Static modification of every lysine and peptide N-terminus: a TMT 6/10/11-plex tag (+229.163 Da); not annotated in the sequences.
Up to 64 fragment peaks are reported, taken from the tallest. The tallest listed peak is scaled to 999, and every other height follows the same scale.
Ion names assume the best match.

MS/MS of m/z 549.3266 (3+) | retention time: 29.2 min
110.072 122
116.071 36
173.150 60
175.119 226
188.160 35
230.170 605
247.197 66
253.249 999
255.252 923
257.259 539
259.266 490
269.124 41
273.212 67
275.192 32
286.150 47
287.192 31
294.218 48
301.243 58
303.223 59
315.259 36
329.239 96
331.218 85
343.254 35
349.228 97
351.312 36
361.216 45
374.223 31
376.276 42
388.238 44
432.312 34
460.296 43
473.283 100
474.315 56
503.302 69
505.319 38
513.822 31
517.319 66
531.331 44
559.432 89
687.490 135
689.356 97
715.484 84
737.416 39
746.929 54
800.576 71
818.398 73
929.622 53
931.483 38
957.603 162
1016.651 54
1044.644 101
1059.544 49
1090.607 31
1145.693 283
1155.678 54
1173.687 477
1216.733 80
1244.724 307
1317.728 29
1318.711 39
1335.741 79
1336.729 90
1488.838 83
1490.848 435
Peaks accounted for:
y1 175.119
y4 473.283
y6 689.356
y7 818.398
y8 931.483
y9 1059.544
b1²⁺ 294.218
b2 715.484
b4 957.603
b5 1044.644
b6 1173.687
b7 1244.724
y2-NH3 286.150
b5-H2O²⁺ 513.822
b6-H2O 1155.678
a1 559.432
a2 687.490
a3 800.576
a4 929.622
a5 1016.651
a6 1145.693
a7 1216.733
cleaved tag 230.170
Best candidate: KQLESEAVQR - very strong
Mods: only the fixed ones
Monoisotopic mass: 1644.9565 Da
Precursor error: +0.9 ppm
Share of listed intensity explained: 38%
Cleavages seen: 8 of 9
Protein: Sucrose-phosphate synthase (KIW84_041248, A0A9D4X7K4)
Position in protein: 89-98
Precursor neutral mass: 1644.958 Da
Stretches of unproven order: V8-Q9

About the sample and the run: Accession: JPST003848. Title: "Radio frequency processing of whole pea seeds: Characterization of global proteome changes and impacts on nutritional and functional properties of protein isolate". Species: Lathyrus oleraceus subsp. oleraceus. Recorded for this sample: material: seed protein isolate. Protein digestion was performed with trypsin. The instrument was Q Exactive.